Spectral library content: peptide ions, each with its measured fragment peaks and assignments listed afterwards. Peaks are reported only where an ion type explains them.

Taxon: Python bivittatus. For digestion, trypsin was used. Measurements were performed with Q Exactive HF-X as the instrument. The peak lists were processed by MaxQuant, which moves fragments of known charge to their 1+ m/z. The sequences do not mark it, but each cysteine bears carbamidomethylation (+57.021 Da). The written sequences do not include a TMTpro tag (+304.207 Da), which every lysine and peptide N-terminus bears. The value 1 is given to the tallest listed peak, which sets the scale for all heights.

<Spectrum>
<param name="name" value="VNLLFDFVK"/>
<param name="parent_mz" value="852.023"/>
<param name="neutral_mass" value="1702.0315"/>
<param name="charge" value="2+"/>
<productMz>120.081 200.140 228.134 263.102 305.214 341.219 376.187 376.288 404.283 451.320 490.332 518.326 550.388 603.415 614.382 631.410 697.457 716.499 744.494 812.484 863.567 891.561 959.552 989.565 1006.589 1072.636 1125.663 1153.658 1185.721 1224.727 1252.726 1282.737 1299.763 1703.038</productMz>
<height>0.04 0.01 0.02 0.01 0.17 0.02 0.01 0.18 0.41 0.50 0.03 0.29 0.15 0.13 0.02 0.40 0.37 0.05 0.42 0.23 0.03 0.15 0.32 0.01 0.42 0.15 0.07 0.21 0.06 0.02 0.18 0.02 0.17 1.00</height>
<label>"imm(F)" "int NL-CO" "int NL" "int FD" "whole tag" "int NLL" "int LFD" "a1" "b1" "y1" "a2" "b2" "y2" "a3" "b3-NH3" "b3" "y3" "a4" "b4" "y4" "a5" "b5" "y5" "b6-NH3" "b6" "y6" "a7" "b7" "y7" "a8" "b8" "y8-NH3" "y8" "precursor"</label>
</Spectrum>
P(correct): 0.99

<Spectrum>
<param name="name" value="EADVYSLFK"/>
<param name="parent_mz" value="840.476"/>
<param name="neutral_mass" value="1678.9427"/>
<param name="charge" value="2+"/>
<productMz>120.081 136.076 305.214 406.262 434.257 451.319 505.294 598.388 620.320 691.394 711.472 719.389 798.504 854.458 882.452 941.489 951.473 961.567 969.485 1054.572 1060.636 1064.559 1082.568 1175.662 1201.639 1229.636 1246.699 1679.947</productMz>
<height>0.09 0.02 0.10 0.04 0.18 0.30 0.05 0.23 0.45 0.03 0.11 0.25 0.17 0.04 0.19 0.03 0.10 0.18 0.18 0.03 0.12 0.14 0.12 0.05 0.02 0.10 0.08 1.00</height>
<label>"imm(F)" "imm(Y)" "whole tag" "a1" "b1" "y1" "b2" "y2" "b3" "a4" "y3" "b4" "y4" "a5" "b5" "a6" "b6-H2O" "y5" "b6" "a7" "y6" "b7-H2O" "b7" "y7" "a8" "b8" "y8" "precursor"</label>
</Spectrum>
P(correct): 0.99

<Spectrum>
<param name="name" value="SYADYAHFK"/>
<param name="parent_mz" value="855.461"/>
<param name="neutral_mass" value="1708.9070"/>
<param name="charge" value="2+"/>
<productMz>110.072 136.076 285.134 305.214 364.252 372.167 392.247 451.320 527.315 537.301 555.310 556.770 598.389 626.347 735.448 806.485 876.443 904.438 947.480 969.549 975.475 1067.546 1084.545 1112.533 1155.612 1231.606 1259.602 1318.678 1709.915</productMz>
<height>0.08 0.02 0.02 0.11 0.03 0.02 0.14 0.29 0.03 0.02 0.08 0.01 0.38 0.07 0.34 0.12 0.04 0.20 0.03 0.19 0.32 0.02 0.08 0.20 0.05 0.04 0.08 0.05 1.00</height>
<label>"imm(H)" "imm(Y)" "int HF" "whole tag" "a1" "int YAH" "b1" "y1" "a2" "b2-H2O" "b2" "b7++" "y2" "b3" "y3" "y4" "a5" "b5" "a6" "y5" "b6" "y6-NH3" "a7" "b7" "y7" "a8" "b8" "y8" "precursor"</label>
</Spectrum>
P(correct): 0.99

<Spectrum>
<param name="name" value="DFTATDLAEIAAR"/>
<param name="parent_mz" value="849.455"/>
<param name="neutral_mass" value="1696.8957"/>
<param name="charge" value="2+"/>
<productMz>120.081 158.092 175.119 229.129 246.156 300.166 305.214 314.171 317.193 420.241 430.277 539.314 559.320 567.310 630.357 668.358 721.384 739.395 743.441 822.432 840.446 858.467 937.459 955.469 959.516 1030.553 1068.552 1131.600 1139.590 1268.634 1278.669 1381.717 1697.902</productMz>
<height>0.02 0.03 0.13 0.02 0.01 0.02 0.05 0.01 0.02 0.14 0.11 0.02 0.01 0.04 0.02 0.04 0.02 0.04 0.31 0.02 0.05 0.02 0.03 0.15 0.03 0.05 0.06 0.05 0.06 0.07 0.21 0.01 1.00</height>
<label>"imm(F)" "y1-NH3" "y1" "y2-NH3" "y2" "y3-NH3" "whole tag" "int LAE" "y3" "b1" "y4" "a2" "y5" "b2" "y6" "b3" "b4-H2O" "b4" "y7" "b5-H2O" "b5" "y8" "b6-H2O" "b6" "y9" "y10" "b7" "y11" "b8" "b9" "y12" "b10" "precursor"</label>
</Spectrum>
P(correct): 0.99